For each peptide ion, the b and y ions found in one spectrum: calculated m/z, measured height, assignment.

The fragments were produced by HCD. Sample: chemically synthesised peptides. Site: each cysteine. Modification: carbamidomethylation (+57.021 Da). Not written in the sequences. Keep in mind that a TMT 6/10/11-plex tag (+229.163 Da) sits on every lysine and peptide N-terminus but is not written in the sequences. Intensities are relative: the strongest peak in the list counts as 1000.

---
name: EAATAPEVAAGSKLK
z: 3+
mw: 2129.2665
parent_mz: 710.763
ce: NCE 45
mzs: [359.2128,376.2757,423.8125,430.2499,467.3285,489.3598,495.8392,501.2870,531.3578,566.8763,602.3347,616.4105,673.3718,680.9318,729.4583,764.9768,770.4246,846.6177,899.4672,933.6497,990.6712,998.5356,1061.7083,1069.5728,1132.7454,1140.6099,1197.6312,1231.8138,1360.8564,1457.9092]
intensities: [820,450,30,720,30,260,80,810,70,80,1000,100,960,20,130,10,40,60,370,60,170,70,140,50,140,20,10,40,20,70]
ion: ["b1","y1","y3(2+)","b2","y4(2+)","y2","y5(2+)","b3","y6(2+)","y7(2+)","b4","y8(2+)","b5","y9(2+)","y10(2+)","y11(2+)","b6","y3","b7","y4","y5","b8","y6","b9","y7","b10","b11","y8","y9","y10"]

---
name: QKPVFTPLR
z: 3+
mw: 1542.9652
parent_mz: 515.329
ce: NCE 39
mzs: [120.0811,175.1190,288.2030,358.2470,385.2558,406.7733,456.3076,486.3035,529.8418,580.3656,593.8791,628.8920,633.3719,685.4340,715.4867,732.4403,829.4930,911.6078,1058.6763,1159.7240]
intensities: [170,1000,30,600,200,80,700,110,660,420,160,10,170,130,60,70,610,30,40,60]
ion: ["F immonium","y1","y2","b2(2+)","y3","b3(2+)","b4(2+)","y4","b5(2+)","b6(2+)","y8(2+)","b7(2+)","y5","b8(2+)","b2","y6","y7","b4","b5","b6"]

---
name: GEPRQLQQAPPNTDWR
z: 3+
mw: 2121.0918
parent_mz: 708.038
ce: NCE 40
mzs: [175.1190,287.1917,335.1977,361.1983,394.6879,399.2270,416.2343,443.2143,455.7690,476.2252,519.7983,583.8276,619.3462,667.8726,669.3881,691.3158,773.4204,788.3686,853.9397,881.4577,885.4213,910.5308,956.4584,974.4974,1038.5894,1084.5171,1166.6479,1212.5756,1237.6851,1325.6597]
intensities: [260,50,60,1000,10,20,220,30,30,20,100,230,210,50,30,20,40,100,110,130,200,20,70,20,40,40,40,20,80,20]
ion: ["y1","b1","b4(2+)","y2","y6(2+)","b5(2+)","b2","y7(2+)","b6(2+)","y3","b7(2+)","b8(2+)","b9(2+)","b10(2+)","b4","y5","b12(2+)","y6","y14(2+)","b14(2+)","y7","b6","y8","b15(2+)","b7","y9","b8","y10","b9","y11"]

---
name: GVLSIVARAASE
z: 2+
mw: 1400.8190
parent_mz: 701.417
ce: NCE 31
mzs: [148.0604,235.0925,287.1917,306.1296,377.1667,386.2601,499.3441,513.3371,533.2678,548.8557,584.3742,586.3762,604.3049,627.8902,699.4603,703.3734,798.5287,816.4574,869.5658,903.4894,1016.5735]
intensities: [110,400,400,70,50,1000,640,920,100,260,550,360,180,920,460,270,300,110,120,340,360]
ion: ["y1","y2","b1","y3","y4","b2","b3","b8(2+)","y5","b9(2+)","b10(2+)","b4","y6","b11(2+)","b5","y7","b6","y8","b7","y9","y10"]

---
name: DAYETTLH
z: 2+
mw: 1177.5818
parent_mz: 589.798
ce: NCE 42
mzs: [156.0768,269.1608,345.1971,370.2085,416.2343,579.2976,708.3402,809.3879,910.4355]
intensities: [1000,80,170,10,250,290,320,160,50]
ion: ["y1","y2","b1","y3","b2","b3","b4","b5","b6"]

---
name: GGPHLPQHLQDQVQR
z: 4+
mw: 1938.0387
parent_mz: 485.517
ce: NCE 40
mzs: [175.1190,287.1917,289.6660,303.1775,344.2131,346.2081,394.7345,402.2459,441.2659,458.7637,512.2701,513.2739,527.2932,530.3045,578.3248,624.8258,645.3315,691.4089,773.3900,886.4741,916.5202,1023.5330,1151.5916]
intensities: [210,50,430,80,1000,140,30,80,400,100,100,150,30,310,390,20,190,200,270,240,40,130,20]
ion: ["y1","b1","b4(2+)","y2","b2","b5(2+)","b6(2+)","y3","b3","b7(2+)","y8(2+)","b12(3+)","b8(2+)","y4","b4","y10(2+)","y5","b5","y6","y7","b7","y8","y9"]

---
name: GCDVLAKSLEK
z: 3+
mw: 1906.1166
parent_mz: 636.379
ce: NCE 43
mzs: [287.1917,376.2757,447.2223,505.3183,531.8498,562.2493,567.3683,601.8520,618.4024,623.9104,645.3680,661.3177,673.4446,701.9100,705.4344,730.9581,766.4313,774.4017,845.4388,1062.6923,1133.7294,1246.8135]
intensities: [110,470,100,200,70,1000,60,120,120,60,70,310,110,40,280,20,60,260,160,20,20,10]
ion: ["b1","y1","b2","y2","y5(2+)","b3","y6(2+)","b7(2+)","y3","y7(2+)","b8(2+)","b4","y8(2+)","b9(2+)","y4","y9(2+)","b10(2+)","b5","b6","y5","y6","y7"]